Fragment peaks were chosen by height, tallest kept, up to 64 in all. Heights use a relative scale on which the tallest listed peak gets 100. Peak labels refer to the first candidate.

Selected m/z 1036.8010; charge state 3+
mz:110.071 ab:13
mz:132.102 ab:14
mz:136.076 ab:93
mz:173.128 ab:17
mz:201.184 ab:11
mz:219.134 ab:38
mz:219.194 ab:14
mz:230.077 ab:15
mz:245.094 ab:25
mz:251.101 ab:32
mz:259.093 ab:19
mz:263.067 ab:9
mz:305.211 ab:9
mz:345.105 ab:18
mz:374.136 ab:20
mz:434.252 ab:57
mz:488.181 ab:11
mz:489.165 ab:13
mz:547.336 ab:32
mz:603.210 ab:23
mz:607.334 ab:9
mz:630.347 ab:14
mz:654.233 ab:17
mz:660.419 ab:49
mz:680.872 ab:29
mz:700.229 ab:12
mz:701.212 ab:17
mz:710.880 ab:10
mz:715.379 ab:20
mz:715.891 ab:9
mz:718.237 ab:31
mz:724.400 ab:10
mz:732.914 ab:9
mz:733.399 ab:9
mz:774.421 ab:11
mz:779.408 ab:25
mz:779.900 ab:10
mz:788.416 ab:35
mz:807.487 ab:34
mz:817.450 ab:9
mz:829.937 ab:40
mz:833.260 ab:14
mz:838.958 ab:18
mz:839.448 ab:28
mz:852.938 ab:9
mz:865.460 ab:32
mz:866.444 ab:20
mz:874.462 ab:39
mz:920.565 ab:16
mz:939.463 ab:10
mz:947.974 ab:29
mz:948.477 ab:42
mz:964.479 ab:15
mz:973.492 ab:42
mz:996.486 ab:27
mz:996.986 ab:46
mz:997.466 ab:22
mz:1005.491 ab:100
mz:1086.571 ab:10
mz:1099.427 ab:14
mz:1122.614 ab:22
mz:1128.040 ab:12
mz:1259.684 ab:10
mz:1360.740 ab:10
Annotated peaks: 110.071 = Imm-H, 132.102 = y1, 136.076 = Imm-Y, 219.134 = y2, 230.077 = int ND, 245.094 = int PM[Oxidation], 251.101 = int YS, 263.067 = int M[Oxidation]D, 305.211 = cleaved tag, 345.105 = int NDD, 374.136 = int PM[Oxidation]E, 434.252 = b1, 488.181 = int PM[Oxidation]EN, 489.165 = int DPM[Oxidation]E, 547.336 = b2, 630.347 = b8 2+, 660.419 = b3, 680.872 = b9 2+, 715.379 = b10-H2O 2+, 724.400 = b10 2+, 779.408 = b11-H2O 2+, 779.900 = b11-NH3 2+, 788.416 = b11 2+, 807.487 = b4, 829.937 = b12-H2O 2+, 865.460 = b13-H2O 2+, 874.462 = b13 2+, 920.565 = b5, 939.463 = b14-NH3 2+, 947.974 = b14 2+, 948.477 = b14 2+ M+1, 996.486 = b15-H2O 2+, 996.986 = b15-NH3 2+, 1005.491 = b15 2+, 1099.427 = y9, 1122.614 = b7, 1259.684 = b8, 1360.740 = b9
Putative peptide: [iTRAQ8plex]-ELLFLDSHTSQTAM[Oxidation]DPM[Oxidation]ENDDYSI - 0.99
Elemental formula: C125[13C]7H202N31[15N]O50S2 | Calculated monoisotopic mass: 3107.3894 Da | Precursor mass error: -2.7 ppm | Matched intensity: 72% | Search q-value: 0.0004 | Protein's organism: Phaeodactylum tricornutum | Order not fixed by the main ion series: D6-S7, T12-A13, P16-Y22

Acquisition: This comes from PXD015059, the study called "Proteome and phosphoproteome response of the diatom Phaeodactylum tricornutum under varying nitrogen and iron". Source organism: Phaeodactylum tricornutum. Cleavage enzyme: trypsin. The data come from LTQ Orbitrap Velos.